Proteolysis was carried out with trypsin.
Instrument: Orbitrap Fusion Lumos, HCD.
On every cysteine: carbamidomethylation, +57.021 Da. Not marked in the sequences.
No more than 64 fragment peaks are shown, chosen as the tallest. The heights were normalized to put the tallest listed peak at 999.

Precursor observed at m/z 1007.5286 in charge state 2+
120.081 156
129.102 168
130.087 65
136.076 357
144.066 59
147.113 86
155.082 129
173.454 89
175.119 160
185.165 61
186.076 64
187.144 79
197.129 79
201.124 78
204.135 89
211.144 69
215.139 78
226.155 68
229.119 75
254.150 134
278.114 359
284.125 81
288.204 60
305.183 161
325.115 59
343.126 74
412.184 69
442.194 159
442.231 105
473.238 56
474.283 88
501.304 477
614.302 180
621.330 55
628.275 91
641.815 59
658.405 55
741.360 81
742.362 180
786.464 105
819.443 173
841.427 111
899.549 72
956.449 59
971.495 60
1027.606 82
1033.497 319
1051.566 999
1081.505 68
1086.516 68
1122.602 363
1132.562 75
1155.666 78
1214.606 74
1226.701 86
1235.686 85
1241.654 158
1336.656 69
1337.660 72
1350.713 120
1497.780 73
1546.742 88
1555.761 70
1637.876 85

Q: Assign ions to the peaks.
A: {"b2": 278.114, "Y immonium": 136.076, "y14²⁺": 819.443, "y1": 175.119, "y6": 786.464, "y3": 474.283, "y10": 1226.701, "y14": 1637.876, "y8": 1027.606, "int PAD": 284.125, "y9": 1155.666, "y7": 899.549, "int PADQ": 412.184, "y2": 288.204, "y5": 658.405}

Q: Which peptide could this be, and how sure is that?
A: {"YNVPADQAQQIQALWLR": 0.99}

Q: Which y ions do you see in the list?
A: y1, y2, y3, y5, y6, y7, y8, y9, y10 and y14.

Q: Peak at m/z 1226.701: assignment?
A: The ion y10 gives the peak at m/z 1226.701; it corresponds to the last 10 residues (AQQIQALWLR), charge 1+.

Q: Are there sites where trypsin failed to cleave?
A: There are none.